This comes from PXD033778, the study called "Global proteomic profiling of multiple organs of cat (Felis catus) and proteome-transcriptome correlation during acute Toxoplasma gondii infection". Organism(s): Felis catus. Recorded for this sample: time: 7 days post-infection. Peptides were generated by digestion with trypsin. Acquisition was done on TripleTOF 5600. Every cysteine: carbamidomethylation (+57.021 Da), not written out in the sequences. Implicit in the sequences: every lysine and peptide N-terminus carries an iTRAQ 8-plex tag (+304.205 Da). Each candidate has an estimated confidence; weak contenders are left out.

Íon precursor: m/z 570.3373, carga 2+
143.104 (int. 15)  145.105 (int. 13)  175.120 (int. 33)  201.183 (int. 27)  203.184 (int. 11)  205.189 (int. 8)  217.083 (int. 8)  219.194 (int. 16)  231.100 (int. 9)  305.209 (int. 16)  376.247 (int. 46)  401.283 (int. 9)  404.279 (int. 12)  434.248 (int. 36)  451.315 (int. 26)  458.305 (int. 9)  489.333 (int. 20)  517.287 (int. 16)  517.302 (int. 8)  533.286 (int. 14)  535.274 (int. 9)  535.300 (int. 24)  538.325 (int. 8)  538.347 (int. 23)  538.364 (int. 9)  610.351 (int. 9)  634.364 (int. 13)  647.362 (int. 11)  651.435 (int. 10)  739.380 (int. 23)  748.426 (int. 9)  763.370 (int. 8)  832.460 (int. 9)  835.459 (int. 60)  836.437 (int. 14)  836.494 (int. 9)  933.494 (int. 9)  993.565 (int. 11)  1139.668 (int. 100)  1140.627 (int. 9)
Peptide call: SFAELLR, high
Mass error: -4.6 ppm; Share of listed intensity explained: 27%; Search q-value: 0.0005; Protein match: Mitogen-activated protein kinase kinase kinase 20 (MAP3K20, A0ABI8A0A4); Position in protein: 234-240; Order not fixed by the main ion series: F2-A3
Marked peaks:
y1: 175.120
tag ion: 305.209
y3: 401.283
b3: 610.351
b4: 739.380
y6: 748.426
prec: 1139.668